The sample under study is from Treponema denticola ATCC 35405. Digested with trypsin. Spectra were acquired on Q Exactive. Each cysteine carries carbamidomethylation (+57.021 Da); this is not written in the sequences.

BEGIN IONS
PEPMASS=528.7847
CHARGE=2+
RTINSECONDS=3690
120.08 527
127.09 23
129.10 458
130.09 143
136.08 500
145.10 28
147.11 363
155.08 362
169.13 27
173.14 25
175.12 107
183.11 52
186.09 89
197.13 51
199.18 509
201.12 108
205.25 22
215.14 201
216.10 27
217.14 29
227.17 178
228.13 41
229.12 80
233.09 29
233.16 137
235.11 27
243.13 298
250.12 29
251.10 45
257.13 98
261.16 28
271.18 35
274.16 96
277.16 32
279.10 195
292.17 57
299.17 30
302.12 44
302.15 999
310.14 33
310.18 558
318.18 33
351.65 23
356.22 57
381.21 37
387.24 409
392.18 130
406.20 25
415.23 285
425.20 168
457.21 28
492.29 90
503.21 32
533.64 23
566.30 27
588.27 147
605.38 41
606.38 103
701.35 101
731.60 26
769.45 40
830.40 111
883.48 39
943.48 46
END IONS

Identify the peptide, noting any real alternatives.
ILELYDYK (99%)

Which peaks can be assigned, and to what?
y2 = 310.18, a2 = 199.18, immonium Y = 136.08, y1-18 = 129.10, y1 = 147.11, b2 = 227.17, y3 = 425.20, y4 = 588.27, y1-17 = 130.09, internal-LYD = 392.18, y6 = 830.40, y5 = 701.35, b3 = 356.22, y2-18 = 292.17, y7 = 943.48, internal-ELY = 406.20

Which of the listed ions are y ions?
y1, y2, y3, y4, y5, y6 and y7.

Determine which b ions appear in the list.
b2 and b3.

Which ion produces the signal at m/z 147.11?
What appears at m/z 147.11 is y1, namely the last residue (K), charge 1+.

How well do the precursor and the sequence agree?
Calculation gives m/z 528.7842, hence an error of +0.9 ppm.